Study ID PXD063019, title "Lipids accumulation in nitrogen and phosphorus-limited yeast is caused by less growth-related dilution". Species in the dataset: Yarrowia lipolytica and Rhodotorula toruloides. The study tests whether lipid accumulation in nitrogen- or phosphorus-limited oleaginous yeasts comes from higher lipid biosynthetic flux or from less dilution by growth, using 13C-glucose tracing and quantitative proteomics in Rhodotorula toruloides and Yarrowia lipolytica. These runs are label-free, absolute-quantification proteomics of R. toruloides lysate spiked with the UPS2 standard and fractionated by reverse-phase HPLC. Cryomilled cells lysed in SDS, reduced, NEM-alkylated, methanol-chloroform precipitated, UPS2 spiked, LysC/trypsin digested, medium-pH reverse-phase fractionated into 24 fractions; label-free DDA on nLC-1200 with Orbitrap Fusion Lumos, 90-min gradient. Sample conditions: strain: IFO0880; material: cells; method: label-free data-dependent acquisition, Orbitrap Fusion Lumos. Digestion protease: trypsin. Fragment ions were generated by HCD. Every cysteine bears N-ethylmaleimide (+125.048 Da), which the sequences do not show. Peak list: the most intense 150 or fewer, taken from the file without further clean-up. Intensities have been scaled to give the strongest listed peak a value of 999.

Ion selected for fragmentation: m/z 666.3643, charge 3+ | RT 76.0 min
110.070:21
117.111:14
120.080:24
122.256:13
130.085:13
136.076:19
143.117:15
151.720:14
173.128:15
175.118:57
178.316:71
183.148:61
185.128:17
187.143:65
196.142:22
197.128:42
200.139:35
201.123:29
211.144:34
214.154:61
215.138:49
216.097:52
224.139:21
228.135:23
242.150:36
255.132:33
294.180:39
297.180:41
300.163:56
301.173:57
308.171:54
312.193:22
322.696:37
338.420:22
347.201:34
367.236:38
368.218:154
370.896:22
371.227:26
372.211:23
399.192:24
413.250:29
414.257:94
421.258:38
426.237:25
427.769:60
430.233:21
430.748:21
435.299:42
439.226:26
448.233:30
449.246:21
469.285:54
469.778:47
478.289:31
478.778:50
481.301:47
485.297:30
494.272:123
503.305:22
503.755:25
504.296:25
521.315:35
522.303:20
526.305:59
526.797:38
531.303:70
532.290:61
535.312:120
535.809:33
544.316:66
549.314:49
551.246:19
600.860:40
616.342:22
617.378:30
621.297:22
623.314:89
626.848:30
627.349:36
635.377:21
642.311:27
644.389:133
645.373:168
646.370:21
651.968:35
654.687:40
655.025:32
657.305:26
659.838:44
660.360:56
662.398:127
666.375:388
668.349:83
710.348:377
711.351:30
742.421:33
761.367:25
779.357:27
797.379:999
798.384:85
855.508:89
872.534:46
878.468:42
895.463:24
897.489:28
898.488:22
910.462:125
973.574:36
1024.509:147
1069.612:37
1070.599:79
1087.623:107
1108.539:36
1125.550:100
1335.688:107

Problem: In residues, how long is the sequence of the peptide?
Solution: The peptide has 18 residues.

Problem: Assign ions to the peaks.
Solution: 175.118 [y1]; 347.201 [y3]; 494.272 [y4]; 623.314 [y5]; 710.348 [y6]; 797.379 [y7]; 399.192 [y7++]; 910.462 [y8]; 1024.509 [y9]; 1125.550 [y10]; 1335.688 [y12]; 668.349 [y12++]; 878.468 [y16++]; 242.150 [b2]; 549.314 [b5]; 662.398 [b6]; 872.534 [b8]; 973.574 [b9]; 1087.623 [b10]; 544.316 [b10++]; 600.860 [b11++]; 503.755 [y9-H2O++]; 659.838 [y12-NH3++]; 224.139 [b2-H2O]; 531.303 [b5-H2O]; 532.290 [b5-NH3]; 644.389 [b6-H2O]; 645.373 [b6-NH3]; 322.696 [b6-H2O++]; 742.421 [b7-NH3]; 371.227 [b7-H2O++]; 855.508 [b8-NH3]; 427.769 [b8-H2O++]; 478.289 [b9-H2O++]; 478.778 [b9-NH3++]; 1069.612 [b10-H2O]; 1070.599 [b10-NH3]; 535.312 [b10-H2O++]; 214.154 [a2]; 660.360 [p-H2O+++]; 173.128 [int. IS-CO]; 183.148 [int. IP-CO]; 187.143 [int. IT-CO]; 197.128 [int. IT-H2O]; 200.139 [int. NI-CO]; 201.123 [int. IS]; 211.144 [int. IP]; 215.138 [int. IT]; 216.097 [int. TN]; 228.135 [int. NI]; 294.180 [int. PIT-H2O]; 308.171 [int. LGH]; 312.193 [int. PIT]; 421.258 [int. LLGH]; 426.237 [int. PITN]; 110.070 [imm. H]; 120.080 [imm. F]; 535.809 [b10-H2O++ isotope]; 711.351 [y6 isotope]; 798.384 [y7 isotope]

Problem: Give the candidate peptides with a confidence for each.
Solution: QLLGHIPITNISSEFTAR (confidence 0.99)

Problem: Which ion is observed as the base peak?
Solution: For m/z 797.379, the assignment is y7: the last 7 residues (SSEFTAR), charge 1+.

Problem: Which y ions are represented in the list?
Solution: y1, y3, y4, y5, y6, y7, y8, y9, y10, y12 and y16.

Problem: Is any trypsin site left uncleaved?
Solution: Zero missed sites.